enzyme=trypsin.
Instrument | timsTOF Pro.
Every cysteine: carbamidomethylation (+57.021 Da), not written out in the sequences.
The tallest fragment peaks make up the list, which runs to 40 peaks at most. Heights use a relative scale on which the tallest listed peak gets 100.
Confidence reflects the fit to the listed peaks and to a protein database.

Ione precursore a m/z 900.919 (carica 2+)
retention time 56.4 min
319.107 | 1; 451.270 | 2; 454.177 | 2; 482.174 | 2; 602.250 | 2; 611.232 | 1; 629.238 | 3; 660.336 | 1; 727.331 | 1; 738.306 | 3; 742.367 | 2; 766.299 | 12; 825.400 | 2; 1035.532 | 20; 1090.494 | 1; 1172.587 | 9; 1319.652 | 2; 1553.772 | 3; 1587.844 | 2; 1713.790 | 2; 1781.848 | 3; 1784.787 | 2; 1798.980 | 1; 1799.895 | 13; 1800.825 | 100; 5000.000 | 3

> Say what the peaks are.
b3 = 319.11; y3 = 451.27; a4 = 454.18; b4 = 482.17; b10-H2O^2 = 602.25; b5-H2O = 611.23; b5 = 629.24; y10^2 = 660.34; a6 = 738.31; b6 = 766.30; y6 = 825.40; y8 = 1035.53; b9 = 1090.49; y9 = 1172.59; y10 = 1319.65; y12 = 1553.77; y13 = 1713.79; prec = 1800.83

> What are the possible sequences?
SCAYFHPINMEIYR (99%)

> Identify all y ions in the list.
y3, y6, y8, y9, y10, y12 and y13.

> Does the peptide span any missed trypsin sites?
No, none.

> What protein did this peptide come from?
RAP domain-containing protein (OKA104_LOCUS32418, A0A819RNE5, Adineta steineri), residues 98 to 111; number of other genes with the same peptide: 3.

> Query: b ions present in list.
b3, b4, b5, b6 and b9.